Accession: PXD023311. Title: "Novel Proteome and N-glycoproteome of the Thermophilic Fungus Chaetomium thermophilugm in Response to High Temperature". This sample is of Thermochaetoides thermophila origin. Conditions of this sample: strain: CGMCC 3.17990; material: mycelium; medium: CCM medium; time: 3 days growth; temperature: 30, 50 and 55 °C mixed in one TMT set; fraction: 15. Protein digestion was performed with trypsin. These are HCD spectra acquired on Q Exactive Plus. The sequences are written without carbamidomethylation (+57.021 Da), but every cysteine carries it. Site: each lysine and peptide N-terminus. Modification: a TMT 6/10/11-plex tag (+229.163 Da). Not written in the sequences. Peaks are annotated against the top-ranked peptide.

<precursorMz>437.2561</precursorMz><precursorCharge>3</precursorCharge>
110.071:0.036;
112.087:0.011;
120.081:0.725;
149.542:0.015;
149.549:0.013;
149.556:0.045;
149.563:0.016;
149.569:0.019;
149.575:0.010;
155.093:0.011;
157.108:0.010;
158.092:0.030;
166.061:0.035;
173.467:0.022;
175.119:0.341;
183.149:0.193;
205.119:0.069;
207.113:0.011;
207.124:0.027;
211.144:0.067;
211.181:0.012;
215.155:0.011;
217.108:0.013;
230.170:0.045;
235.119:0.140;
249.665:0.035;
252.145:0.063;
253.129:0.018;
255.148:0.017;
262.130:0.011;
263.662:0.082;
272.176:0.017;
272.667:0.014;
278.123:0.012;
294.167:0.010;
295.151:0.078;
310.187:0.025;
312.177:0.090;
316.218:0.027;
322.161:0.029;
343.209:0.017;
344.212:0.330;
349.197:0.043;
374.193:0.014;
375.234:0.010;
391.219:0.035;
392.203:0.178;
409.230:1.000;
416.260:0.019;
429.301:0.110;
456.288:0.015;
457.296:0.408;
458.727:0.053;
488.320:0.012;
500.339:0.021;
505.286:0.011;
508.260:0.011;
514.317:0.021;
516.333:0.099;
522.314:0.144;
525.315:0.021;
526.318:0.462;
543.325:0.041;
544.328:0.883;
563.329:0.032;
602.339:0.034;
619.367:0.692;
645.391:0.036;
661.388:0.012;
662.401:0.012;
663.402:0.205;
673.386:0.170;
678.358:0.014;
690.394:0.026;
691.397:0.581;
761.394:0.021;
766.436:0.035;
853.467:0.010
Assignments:
mz,ion
110.071,imm H
112.087,imm R-NH3
120.081,imm F
157.108,y1-H2O
158.092,y1-NH3
175.119,y1
183.149,internal PL-CO
205.119,y3++
207.124,internal PH-CO
211.144,internal PL
230.170,intact tag
235.119,internal PH
294.167,y2-H2O
295.151,y2-NH3
310.187,y5++
312.177,y2
316.218,a1
344.212,b1
391.219,y3-H2O
392.203,y3-NH3
409.230,y3
429.301,a2
457.296,b2
505.286,y4-NH3
516.333,a3
522.314,y4
526.318,b3-H2O
544.328,b3
602.339,y5-NH3
619.367,y5
663.402,a4
673.386,b4-H2O
691.397,b4
766.436,y6
853.467,y7
Potential peptides:
* NLSFPLPHR: 0.99
Modified residues: only the fixed ones
Calculated mass: 1308.7505 Da
Cleavages seen: 8 of 8
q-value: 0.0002
From protein: 60S ribosomal protein L20 (CTHT_0056900, G0SCE2)
Residues: 147-155
Measured neutral mass: 1308.746 Da
Stretches of unproven order: none